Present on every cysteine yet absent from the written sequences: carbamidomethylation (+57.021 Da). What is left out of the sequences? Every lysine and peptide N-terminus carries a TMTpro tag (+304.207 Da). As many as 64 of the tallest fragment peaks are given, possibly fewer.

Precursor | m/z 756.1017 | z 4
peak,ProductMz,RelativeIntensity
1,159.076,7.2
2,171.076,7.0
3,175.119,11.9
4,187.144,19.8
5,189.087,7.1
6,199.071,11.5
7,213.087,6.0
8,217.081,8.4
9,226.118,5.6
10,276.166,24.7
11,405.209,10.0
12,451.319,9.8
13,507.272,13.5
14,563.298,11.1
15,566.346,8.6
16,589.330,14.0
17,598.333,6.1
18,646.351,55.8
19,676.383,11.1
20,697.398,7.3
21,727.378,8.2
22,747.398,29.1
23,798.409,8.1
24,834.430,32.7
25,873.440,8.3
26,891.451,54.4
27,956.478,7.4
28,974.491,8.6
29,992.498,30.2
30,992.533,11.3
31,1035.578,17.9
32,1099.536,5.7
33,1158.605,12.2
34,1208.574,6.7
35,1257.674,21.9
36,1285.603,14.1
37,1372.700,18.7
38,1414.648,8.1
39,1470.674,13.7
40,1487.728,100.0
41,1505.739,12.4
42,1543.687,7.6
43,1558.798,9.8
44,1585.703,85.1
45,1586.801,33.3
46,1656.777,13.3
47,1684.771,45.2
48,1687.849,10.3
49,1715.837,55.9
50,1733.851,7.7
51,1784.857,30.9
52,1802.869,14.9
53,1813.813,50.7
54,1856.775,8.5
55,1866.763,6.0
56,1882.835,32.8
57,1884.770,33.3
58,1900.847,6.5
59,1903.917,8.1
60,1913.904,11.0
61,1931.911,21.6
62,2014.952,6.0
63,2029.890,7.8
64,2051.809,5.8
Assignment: SDISERPS[+79.9663]VDDVESETGSTGALETR (0.75) / SDIS[+79.9663]ERPSVDDVESETGSTGALETR (0.25)
Protein match: C2CD2-like (C2cd2l, F7EUW3)
Position in protein: 608-632
Protein's organism: Rattus norvegicus
Observed mass: 3020.378 Da
Peaks accounted for under the best match:
internal TG: 159.076
internal ST-H2O: 171.076
y1: 175.119
internal ST: 189.087
internal SE-H2O: 199.071
internal SE: 217.081
y2: 276.166
y3: 405.209
b2: 507.272
y5: 589.330
y6: 646.351
y7: 747.398
y8: 834.430
y9-H2O: 873.440
y9: 891.451
y10-H2O: 974.491
y10: 992.498
b6: 992.533
b8-H3PO4: 1158.605
y12: 1208.574
b9-H3PO4: 1257.674
b10-H3PO4: 1372.700
b10: 1470.674
b11-H3PO4: 1487.728
b11: 1585.703
b12-H3PO4: 1586.801
a12: 1656.777
b12: 1684.771
b13-H3PO4: 1715.837
b14-H3PO4: 1802.869
b13: 1813.813
b14-H2O: 1882.835
b14: 1900.847
b15-H3PO4: 1931.911
b15: 2029.890

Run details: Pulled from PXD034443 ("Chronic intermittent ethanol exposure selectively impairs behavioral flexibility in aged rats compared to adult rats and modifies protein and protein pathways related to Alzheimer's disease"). Taxon: Rattus norvegicus. Recorded for this sample: material: hippocampus; time: young adult (8 weeks old at start); extract: phosphopeptide enrichment; tmt mix: ethanol gavage and water gavage rats; fraction: 3. enzyme=trypsin. Instrument of acquisition: Q Exactive HF.